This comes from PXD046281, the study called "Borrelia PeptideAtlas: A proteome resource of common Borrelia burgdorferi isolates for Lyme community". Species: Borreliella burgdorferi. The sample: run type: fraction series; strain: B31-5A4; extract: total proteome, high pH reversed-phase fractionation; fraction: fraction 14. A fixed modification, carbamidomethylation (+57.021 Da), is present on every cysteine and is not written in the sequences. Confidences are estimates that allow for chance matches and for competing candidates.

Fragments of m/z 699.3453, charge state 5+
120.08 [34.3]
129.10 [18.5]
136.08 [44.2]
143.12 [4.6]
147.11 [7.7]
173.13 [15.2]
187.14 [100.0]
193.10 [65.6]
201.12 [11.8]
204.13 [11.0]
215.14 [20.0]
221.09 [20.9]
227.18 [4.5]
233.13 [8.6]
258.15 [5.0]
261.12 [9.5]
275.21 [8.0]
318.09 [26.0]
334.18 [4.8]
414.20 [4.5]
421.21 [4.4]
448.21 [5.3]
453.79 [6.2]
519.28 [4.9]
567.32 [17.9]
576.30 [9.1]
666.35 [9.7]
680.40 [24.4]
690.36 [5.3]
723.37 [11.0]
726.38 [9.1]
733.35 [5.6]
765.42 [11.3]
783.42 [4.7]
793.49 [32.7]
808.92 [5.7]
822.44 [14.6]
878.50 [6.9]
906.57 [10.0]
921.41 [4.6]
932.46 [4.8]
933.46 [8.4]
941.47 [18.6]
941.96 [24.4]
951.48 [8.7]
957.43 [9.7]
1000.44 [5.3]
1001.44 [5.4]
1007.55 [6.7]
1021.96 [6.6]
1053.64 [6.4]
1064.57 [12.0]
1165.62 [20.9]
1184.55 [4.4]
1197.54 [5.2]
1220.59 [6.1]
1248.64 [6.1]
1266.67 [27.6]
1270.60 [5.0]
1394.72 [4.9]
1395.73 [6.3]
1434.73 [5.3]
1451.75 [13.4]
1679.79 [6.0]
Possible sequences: no confident match
Observed mass: 3491.690 Da